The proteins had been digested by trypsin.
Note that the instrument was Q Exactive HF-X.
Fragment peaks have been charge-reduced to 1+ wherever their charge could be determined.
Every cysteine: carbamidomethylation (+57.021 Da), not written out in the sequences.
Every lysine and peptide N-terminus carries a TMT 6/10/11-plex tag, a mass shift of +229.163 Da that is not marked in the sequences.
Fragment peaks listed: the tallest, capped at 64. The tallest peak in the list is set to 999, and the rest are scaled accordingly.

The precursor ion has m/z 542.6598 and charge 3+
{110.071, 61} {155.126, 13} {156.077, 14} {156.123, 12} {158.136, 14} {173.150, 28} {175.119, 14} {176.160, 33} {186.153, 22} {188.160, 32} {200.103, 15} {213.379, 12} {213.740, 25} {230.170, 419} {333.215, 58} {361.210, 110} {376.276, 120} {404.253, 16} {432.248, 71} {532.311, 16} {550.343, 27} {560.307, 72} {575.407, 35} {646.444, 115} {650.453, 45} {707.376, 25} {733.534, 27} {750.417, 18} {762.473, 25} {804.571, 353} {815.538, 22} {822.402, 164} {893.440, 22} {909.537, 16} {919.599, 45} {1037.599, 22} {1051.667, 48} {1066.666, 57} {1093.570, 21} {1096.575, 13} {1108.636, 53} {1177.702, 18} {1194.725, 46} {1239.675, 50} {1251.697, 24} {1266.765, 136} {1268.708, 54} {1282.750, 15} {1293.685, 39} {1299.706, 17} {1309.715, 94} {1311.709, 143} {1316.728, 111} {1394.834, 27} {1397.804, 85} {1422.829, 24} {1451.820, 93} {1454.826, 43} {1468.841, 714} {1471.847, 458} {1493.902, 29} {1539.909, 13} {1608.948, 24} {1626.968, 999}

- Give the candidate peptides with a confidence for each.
  MAQFDAKK - 99%

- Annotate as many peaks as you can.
  tag ion = 230.170, a1 = 333.215, b1 = 361.210, y1 = 376.276, a2 = 404.253, b2 = 432.248, a3 = 532.311, b3 = 560.307, b4 = 707.376, y2 = 733.534, y3 = 804.571, b5 = 822.402, b6 = 893.440, y4 = 919.599, y5 = 1066.666, y6-NH3 = 1177.702, y6 = 1194.725

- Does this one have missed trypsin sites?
  1 (after K7).